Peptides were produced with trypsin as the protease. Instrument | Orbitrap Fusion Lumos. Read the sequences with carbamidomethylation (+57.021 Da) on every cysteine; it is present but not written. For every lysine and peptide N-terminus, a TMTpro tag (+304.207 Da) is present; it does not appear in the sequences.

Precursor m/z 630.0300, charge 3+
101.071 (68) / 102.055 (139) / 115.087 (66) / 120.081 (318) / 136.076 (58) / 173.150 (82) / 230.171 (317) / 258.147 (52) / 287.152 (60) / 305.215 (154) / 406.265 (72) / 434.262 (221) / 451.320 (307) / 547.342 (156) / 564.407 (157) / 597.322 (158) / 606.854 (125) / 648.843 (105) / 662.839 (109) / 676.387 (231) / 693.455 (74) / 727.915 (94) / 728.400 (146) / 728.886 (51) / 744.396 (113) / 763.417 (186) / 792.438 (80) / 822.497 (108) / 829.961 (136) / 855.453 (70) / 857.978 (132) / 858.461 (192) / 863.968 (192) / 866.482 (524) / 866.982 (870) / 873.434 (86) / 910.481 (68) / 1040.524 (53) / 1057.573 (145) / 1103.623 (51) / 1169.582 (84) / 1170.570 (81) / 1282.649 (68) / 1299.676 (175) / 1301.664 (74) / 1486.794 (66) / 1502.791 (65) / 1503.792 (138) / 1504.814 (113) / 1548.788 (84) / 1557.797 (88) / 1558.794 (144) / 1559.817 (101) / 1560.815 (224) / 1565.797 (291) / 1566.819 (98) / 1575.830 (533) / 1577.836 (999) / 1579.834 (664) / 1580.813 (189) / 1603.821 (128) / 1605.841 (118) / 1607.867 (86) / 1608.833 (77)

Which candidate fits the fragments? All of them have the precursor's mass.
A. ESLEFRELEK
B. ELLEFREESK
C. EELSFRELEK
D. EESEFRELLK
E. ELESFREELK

(E)
The counts of b and y ions that match are 7 for A, 4 for B, 9 for C, 5 for D and 12 for E.

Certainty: confident, 99%
What each peak is:
120.081  F immonium
451.320  y1+
676.387  b3+
434.262  b1+
763.417  b4+
564.407  y2+
547.342  b2+
305.215  whole tag
102.055  E immonium
606.854  y7++
662.839  b8++
822.497  y4+
727.915  y9++
693.455  y3+
406.265  a1+
910.481  b5+